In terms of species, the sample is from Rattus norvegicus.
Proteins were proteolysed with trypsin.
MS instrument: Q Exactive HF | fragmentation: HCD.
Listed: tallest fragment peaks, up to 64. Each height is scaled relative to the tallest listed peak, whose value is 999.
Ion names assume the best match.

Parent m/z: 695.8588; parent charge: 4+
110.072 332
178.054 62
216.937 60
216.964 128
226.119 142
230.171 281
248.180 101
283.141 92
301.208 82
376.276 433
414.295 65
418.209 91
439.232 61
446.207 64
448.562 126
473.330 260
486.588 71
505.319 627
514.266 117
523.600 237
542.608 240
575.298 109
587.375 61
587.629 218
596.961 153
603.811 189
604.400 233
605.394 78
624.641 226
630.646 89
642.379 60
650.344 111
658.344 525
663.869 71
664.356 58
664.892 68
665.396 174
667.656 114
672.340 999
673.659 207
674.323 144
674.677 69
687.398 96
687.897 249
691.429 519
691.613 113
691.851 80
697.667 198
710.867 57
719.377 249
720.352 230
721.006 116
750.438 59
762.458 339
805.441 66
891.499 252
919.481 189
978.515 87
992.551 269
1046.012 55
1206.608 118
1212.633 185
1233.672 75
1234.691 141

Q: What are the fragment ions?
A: 110.072 immonium H; 226.119 internal PQ; 230.171 whole tag; 283.141 internal PQG; 376.276 y1; 446.207 internal PQGY; 448.562 b10³⁺; 505.319 y2; 523.600 b12³⁺; 542.608 b13³⁺; 575.298 b8²⁺; 587.629 y14³⁺; 596.961 b14³⁺; 603.811 b9²⁺; 630.646 b15³⁺; 672.340 b10²⁺; 673.659 b16³⁺; 710.867 y11-NH3²⁺; 719.377 y11²⁺; 762.458 y5; 891.499 y6; 992.551 y7; 1206.608 b9; 1212.633 y9

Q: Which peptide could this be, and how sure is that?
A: (tmt)-RPPYGGYEGHPQGYTEASVEK(tmt)
Assignment confidence: high, 99%